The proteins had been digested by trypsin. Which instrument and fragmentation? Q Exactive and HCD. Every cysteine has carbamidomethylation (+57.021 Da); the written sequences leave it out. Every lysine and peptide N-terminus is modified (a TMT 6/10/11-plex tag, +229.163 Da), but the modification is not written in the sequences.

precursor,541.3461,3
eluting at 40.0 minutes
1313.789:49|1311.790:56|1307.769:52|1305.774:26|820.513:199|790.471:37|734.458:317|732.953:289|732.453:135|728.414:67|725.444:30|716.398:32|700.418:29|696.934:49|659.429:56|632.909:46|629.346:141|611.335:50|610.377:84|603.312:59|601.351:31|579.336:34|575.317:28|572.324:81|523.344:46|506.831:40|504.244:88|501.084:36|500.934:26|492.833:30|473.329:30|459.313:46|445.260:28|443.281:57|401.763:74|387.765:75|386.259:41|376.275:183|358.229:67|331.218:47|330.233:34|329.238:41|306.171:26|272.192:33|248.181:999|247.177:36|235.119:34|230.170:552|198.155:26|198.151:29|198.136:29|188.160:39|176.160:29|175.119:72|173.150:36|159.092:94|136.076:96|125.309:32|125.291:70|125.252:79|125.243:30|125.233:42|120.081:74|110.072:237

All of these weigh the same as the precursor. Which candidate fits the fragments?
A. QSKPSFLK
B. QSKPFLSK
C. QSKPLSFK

Answer: C
Matched b and y ions by option: 6 for A, 6 for B and 9 for C.

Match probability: 0.99
Peak labels: 376.275 y1, 523.344 y2, 610.377 y3, 820.513 y5, 632.909 y7(2+), 358.229 b1, 445.260 b2, 401.763 b3(2+), 506.831 b5(2+), 330.233 a1, 120.081 immonium F, 230.170 tag ion